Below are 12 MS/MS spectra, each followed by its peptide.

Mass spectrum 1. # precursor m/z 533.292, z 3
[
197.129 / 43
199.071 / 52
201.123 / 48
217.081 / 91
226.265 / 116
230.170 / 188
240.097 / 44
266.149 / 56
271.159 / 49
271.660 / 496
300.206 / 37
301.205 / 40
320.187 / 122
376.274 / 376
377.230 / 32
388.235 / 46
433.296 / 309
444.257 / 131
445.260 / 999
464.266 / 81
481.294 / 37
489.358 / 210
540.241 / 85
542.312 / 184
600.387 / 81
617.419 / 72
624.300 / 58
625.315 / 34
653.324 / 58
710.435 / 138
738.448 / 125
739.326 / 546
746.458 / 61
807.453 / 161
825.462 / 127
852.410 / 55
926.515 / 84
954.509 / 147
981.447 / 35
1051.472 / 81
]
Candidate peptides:
* [TMT6plex]-FSC[Carbamidomethyl]DIEQLK[TMT6plex]: almost certain
Mods: a TMT 6/10/11-plex tag on the N-terminus, carbamidomethylation on C3 and a TMT 6/10/11-plex tag on K9; Intensity explained: 31%; Protein's organism: Homo sapiens; Observed mass: 1596.854 Da
Explained peaks:
intact tag	230.170
y1	376.274
b2	464.266
y2	489.358
y3-NH3	600.387
y3	617.419
b3	624.300
b4	739.326
y4	746.458
b5	852.410
b6	981.447

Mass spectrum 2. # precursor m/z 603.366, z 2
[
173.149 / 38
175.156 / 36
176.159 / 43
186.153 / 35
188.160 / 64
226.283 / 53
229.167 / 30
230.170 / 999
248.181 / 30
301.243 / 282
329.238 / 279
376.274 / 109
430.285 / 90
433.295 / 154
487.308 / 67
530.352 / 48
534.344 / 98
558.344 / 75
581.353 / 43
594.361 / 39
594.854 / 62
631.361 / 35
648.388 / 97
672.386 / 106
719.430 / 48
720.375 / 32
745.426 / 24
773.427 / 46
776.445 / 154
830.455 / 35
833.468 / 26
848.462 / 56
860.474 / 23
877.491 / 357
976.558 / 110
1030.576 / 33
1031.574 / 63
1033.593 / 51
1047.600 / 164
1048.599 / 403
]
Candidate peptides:
* [TMT6plex]-VTGANTGK[TMT6plex]: almost certain
Mods: a TMT 6/10/11-plex tag on the N-terminus and a TMT 6/10/11-plex tag on K8; Intensity explained: 70%; Protein's organism: Homo sapiens; Observed mass: 1204.717 Da
Explained peaks:
intact tag	230.170
a1	301.243
b1	329.238
y1	376.274
b2	430.285
y2	433.295
b3	487.308
a4	530.352
y3	534.344
b4	558.344
p-H2O^2	594.361
p-NH3^2	594.854
y4-NH3	631.361
y4	648.388
b5	672.386
y5	719.430
b6	773.427
y6	776.445
b7	830.455
y7	877.491

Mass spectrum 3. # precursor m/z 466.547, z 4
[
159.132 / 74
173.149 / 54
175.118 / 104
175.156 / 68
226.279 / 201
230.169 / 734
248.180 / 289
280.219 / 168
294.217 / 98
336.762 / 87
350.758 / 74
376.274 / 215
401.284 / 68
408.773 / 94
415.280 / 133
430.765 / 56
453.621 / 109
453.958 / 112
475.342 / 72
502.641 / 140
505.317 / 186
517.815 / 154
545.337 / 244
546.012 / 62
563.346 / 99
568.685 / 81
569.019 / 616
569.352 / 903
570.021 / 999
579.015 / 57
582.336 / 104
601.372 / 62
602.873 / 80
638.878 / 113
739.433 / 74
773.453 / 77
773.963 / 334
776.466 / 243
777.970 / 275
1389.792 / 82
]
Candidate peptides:
* [TMT6plex]-K[TMT6plex]IEGK[TMT6plex]DEK[TMT6plex]: almost certain
Mods: a TMT 6/10/11-plex tag on the N-terminus, a TMT 6/10/11-plex tag on K1, a TMT 6/10/11-plex tag on K5 and a TMT 6/10/11-plex tag on K8; Intensity explained: 26%; Protein's organism: Homo sapiens; Observed mass: 1862.159 Da
Explained peaks:
intact tag	230.169
b1^2	294.217
b2^2	350.758
y1	376.274
b3^2	415.280
b6^3	453.621
b6^3+i	453.958
y2	505.317
y5^2	517.815
y6^2	582.336
y7^2	638.878

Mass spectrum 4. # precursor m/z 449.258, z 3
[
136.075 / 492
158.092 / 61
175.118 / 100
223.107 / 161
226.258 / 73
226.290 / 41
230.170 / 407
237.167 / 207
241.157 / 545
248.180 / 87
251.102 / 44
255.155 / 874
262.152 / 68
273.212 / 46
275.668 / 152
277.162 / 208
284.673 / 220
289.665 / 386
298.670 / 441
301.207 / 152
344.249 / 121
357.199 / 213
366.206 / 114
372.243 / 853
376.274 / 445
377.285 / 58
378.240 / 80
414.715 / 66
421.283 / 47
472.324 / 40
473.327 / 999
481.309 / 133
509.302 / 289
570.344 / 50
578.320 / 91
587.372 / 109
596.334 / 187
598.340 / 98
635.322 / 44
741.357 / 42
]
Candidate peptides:
* [TMT6plex]-AAHSYNPK[TMT6plex]: almost certain
Mods: a TMT 6/10/11-plex tag on the N-terminus and a TMT 6/10/11-plex tag on K8; Intensity explained: 73%; Protein's organism: Homo sapiens; Observed mass: 1344.752 Da
Explained peaks:
imm(Y)	136.075
internal SY-CO	223.107
intact tag	230.170
y2^2	237.167
internal SY	251.102
b3^2	255.155
a1	273.212
b4-H2O^2	289.665
b4^2	298.670
b1	301.207
a2	344.249
b2	372.243
y1	376.274
y2	473.327
a3	481.309
b3	509.302
y3-NH3	570.344
b4-H2O	578.320
y3	587.372
b4	596.334

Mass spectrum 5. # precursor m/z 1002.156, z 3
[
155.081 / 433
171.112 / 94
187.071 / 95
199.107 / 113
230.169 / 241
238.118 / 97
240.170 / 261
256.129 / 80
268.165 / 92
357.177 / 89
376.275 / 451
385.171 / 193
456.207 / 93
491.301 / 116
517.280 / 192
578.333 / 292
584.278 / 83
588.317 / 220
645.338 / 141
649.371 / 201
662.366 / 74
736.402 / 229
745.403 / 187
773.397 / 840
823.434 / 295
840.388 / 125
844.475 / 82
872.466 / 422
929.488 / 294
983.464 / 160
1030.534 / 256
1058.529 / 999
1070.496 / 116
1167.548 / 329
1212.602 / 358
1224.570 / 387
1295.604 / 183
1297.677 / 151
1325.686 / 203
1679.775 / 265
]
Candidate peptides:
* [TMT6plex]-GTEAGQVGEPGIPTGEAGPSC[Carbamidomethyl]SSASDK[TMT6plex]: almost certain
Mods: a TMT 6/10/11-plex tag on the N-terminus, carbamidomethylation on C21 and a TMT 6/10/11-plex tag on K27; Intensity explained: 94%; Protein's organism: Homo sapiens; Observed mass: 3003.446 Da
Explained peaks:
internal PG	155.081
internal GI	171.112
internal GE	187.071
internal PT	199.107
intact tag	230.169
internal PTG-H2O	238.118
internal PTG	256.129
internal PGI	268.165
y1	376.275
internal PTGE	385.171
internal PTGEA	456.207
y2	491.301
b3	517.280
y3	578.333
y9^2	584.278
b4	588.317
b5	645.338
y4	649.371
y5	736.402
a6	745.403
b6	773.397
y6	823.434
y15^2	840.388
a7	844.475
b7	872.466
b8	929.488
y7	983.464
a9	1030.534
b9	1058.529
y8	1070.496
y9	1167.548
b11	1212.602
y10	1224.570
y11	1295.604
b12	1325.686
y15	1679.775

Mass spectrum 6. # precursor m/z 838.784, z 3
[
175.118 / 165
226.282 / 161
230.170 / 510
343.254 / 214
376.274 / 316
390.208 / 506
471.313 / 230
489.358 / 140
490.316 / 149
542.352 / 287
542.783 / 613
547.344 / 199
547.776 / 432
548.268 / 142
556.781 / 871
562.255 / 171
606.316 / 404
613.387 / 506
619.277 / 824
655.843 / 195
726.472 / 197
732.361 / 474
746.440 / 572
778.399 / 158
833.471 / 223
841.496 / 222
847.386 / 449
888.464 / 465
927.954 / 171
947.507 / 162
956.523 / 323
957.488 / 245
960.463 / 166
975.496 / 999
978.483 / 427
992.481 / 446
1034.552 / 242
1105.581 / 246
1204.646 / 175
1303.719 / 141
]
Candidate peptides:
* [TMT6plex]-FLGPEDSHVVVASNSPC[Carbamidomethyl]LK[TMT6plex]: almost certain
Mods: a TMT 6/10/11-plex tag on the N-terminus, carbamidomethylation on C17 and a TMT 6/10/11-plex tag on K19; Intensity explained: 49%; Protein's organism: Homo sapiens; Observed mass: 2513.330 Da
Explained peaks:
intact tag	230.170
y1	376.274
y2	489.358
b2	490.316
b3	547.344
b8-H2O^2	547.776
b8^2	556.781
b9^2	606.316
b10^2	655.843
y4	746.440
y5	833.471
b6	888.464
y6	947.507
b7-H2O	957.488
b7	975.496
y7	1034.552
y8	1105.581
y9	1204.646
y10	1303.719

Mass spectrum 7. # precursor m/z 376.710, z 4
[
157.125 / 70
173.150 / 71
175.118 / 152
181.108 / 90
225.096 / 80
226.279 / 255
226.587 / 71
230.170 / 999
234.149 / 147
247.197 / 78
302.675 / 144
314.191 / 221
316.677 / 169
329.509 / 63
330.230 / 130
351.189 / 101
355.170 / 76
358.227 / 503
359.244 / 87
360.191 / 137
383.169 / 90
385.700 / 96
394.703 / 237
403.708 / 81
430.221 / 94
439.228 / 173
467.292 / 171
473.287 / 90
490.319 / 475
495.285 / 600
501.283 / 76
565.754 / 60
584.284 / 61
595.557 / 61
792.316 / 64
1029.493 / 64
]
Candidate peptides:
* [TMT6plex]-QHHSSAHNK[TMT6plex]: almost certain
Mods: a TMT 6/10/11-plex tag on the N-terminus and a TMT 6/10/11-plex tag on K9; Intensity explained: 72%; Protein's organism: Homo sapiens; Observed mass: 1502.811 Da
Explained peaks:
internal HS	225.096
intact tag	230.170
y3^2	314.191
b3^2	316.677
a1	330.230
b4-H2O^2	351.189
b1	358.227
y1-NH3	359.244
b4^2	360.191
internal HSSA	383.169
b5-H2O^2	394.703
b5^2	403.708
b6-H2O^2	430.221
b6^2	439.228
a2	467.292
y2-NH3	473.287
y2	490.319
b2	495.285

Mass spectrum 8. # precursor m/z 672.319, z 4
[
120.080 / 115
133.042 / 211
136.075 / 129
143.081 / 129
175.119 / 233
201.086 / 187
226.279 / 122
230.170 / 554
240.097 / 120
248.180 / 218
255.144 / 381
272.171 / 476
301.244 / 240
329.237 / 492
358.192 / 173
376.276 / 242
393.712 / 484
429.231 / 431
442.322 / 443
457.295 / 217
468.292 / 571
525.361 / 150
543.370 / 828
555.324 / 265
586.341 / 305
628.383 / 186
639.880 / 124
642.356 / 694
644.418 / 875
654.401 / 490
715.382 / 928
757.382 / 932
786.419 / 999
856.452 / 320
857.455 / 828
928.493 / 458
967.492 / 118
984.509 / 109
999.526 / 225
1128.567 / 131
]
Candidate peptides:
* [TMT6plex]-NLEEAAAAEQGGGC[Carbamidomethyl]DQVDSSPVPR: almost certain
Mods: a TMT 6/10/11-plex tag on the N-terminus and carbamidomethylation on C14; Intensity explained: 60%; Protein's organism: Homo sapiens; Observed mass: 2685.247 Da
Explained peaks:
imm(C(cam))	133.042
internal AA	143.081
y1	175.119
internal EA	201.086
intact tag	230.170
y2-NH3	255.144
y2	272.171
b2	457.295
y4	468.292
y5	555.324
b3	586.341
y6	642.356
b4	715.382
y7	757.382
b5	786.419
y8	856.452
b6	857.455
b7	928.493
y9	984.509
b8	999.526
b9	1128.567

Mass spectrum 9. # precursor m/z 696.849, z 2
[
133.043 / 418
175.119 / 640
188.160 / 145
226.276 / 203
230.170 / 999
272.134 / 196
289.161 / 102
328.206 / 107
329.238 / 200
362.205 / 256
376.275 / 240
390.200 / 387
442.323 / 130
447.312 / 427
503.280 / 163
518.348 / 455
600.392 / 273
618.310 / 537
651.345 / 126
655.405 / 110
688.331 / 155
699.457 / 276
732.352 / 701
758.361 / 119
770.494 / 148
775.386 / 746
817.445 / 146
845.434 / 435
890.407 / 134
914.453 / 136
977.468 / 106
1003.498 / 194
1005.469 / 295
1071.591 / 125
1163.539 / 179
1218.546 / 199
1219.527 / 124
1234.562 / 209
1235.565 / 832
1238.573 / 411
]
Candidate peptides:
* [TMT6plex]-C[Carbamidomethyl]LDNLC[Carbamidomethyl]VNR: almost certain
Mods: a TMT 6/10/11-plex tag on the N-terminus, carbamidomethylation on C1 and carbamidomethylation on C6; Intensity explained: 57%; Protein's organism: Homo sapiens; Observed mass: 1391.683 Da
Explained peaks:
imm(C(cam))	133.043
y1	175.119
intact tag	230.170
y2-NH3	272.134
y2	289.161
a1	362.205
b1	390.200
b2	503.280
b3	618.310
p-NH3^2	688.331
b4	732.352
y6-NH3	758.361
y6	775.386
a5	817.445
b5	845.434
y7	890.407
a6	977.468
y8	1003.498
b6	1005.469

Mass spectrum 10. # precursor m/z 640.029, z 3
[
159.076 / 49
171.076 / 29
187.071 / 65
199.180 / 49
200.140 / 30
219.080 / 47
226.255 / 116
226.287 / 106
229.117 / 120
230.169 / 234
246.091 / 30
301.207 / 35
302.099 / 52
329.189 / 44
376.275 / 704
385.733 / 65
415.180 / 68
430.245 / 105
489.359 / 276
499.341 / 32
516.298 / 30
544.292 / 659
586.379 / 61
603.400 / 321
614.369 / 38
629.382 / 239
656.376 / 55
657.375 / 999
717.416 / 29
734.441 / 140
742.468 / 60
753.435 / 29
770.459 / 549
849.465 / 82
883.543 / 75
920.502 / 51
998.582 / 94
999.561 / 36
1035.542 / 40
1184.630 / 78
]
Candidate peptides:
* [TMT6plex]-AENLLLDADMNIK[TMT6plex]: almost certain
Mods: a TMT 6/10/11-plex tag on the N-terminus and a TMT 6/10/11-plex tag on K13; Intensity explained: 87%; Observed mass: 1917.065 Da
Explained peaks:
internal DA-CO	159.076
internal DA	187.071
internal LD	229.117
intact tag	230.169
internal MN	246.091
b1	301.207
internal DAD	302.099
y1	376.275
internal LDAD	415.180
b2	430.245
y2	489.359
a3	516.298
b3	544.292
y3-NH3	586.379
y3	603.400
a4	629.382
b4	657.375
y4-NH3	717.416
y4	734.441
a5	742.468
b5-NH3	753.435
b5	770.459
y5	849.465
b6	883.543
y6	920.502
b9	1184.630

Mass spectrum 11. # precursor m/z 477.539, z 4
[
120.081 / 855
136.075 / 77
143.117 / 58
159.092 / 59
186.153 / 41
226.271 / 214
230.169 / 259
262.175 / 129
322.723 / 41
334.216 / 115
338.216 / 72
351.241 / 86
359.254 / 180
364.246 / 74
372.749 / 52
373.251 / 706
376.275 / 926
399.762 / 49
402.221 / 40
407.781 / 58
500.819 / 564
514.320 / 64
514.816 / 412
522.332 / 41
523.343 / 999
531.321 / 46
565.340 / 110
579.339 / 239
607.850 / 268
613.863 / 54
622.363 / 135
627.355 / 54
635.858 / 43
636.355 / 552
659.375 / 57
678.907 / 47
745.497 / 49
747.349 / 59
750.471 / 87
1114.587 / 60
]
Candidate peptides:
* [TMT6plex]-K[TMT6plex]GTPWEGGLFK[TMT6plex]: almost certain
Mods: a TMT 6/10/11-plex tag on the N-terminus, a TMT 6/10/11-plex tag on K1 and a TMT 6/10/11-plex tag on K11; Intensity explained: 71%; Protein's organism: Homo sapiens; Observed mass: 1906.127 Da
Explained peaks:
imm(F)	120.081
imm(W)	159.092
intact tag	230.169
y2^2	262.175
b3-H2O^2	364.246
b3^2	373.251
y1	376.275
b5^2	514.816
y2	523.343
b6^2	579.339
b7^2	607.850
b8-H2O^2	627.355
b8^2	636.355
b3	745.497
y5	750.471

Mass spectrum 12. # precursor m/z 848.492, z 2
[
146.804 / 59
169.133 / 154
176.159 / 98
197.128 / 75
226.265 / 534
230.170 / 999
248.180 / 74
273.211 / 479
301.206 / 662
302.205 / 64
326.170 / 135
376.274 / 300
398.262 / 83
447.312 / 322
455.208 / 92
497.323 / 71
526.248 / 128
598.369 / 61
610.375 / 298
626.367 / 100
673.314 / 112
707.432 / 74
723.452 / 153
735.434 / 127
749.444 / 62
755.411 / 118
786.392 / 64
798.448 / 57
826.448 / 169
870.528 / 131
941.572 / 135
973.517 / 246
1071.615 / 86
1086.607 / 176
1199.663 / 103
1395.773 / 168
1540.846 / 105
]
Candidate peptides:
* [TMT6plex]-APVEEAFLYAK[TMT6plex]: almost certain
Mods: a TMT 6/10/11-plex tag on the N-terminus and a TMT 6/10/11-plex tag on K11; Intensity explained: 77%; Protein's organism: Homo sapiens; Observed mass: 1694.969 Da
Explained peaks:
internal PV-CO	169.133
internal PV	197.128
intact tag	230.170
a1	273.211
b1	301.206
internal PVE	326.170
y1	376.274
b2	398.262
y2	447.312
b3	497.323
internal PVEEA	526.248
y3	610.375
b4	626.367
internal PVEEAF	673.314
y4	723.452
b5	755.411
b6	826.448
y5	870.528
y6	941.572
b7	973.517
b8	1086.607
y8	1199.663
y10	1395.773

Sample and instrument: Sample: Homo sapiens. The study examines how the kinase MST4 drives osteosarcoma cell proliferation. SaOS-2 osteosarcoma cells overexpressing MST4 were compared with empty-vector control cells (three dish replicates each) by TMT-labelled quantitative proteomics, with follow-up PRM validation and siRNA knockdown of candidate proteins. Recorded for this sample: strain: SaOS-2; material: osteosarcoma cells; tmt mix: MST4 overexpression and empty vector control, three replicates each. Peptides were generated by digestion with trypsin. The instrument was Orbitrap Fusion, and the fragmentation method was HCD.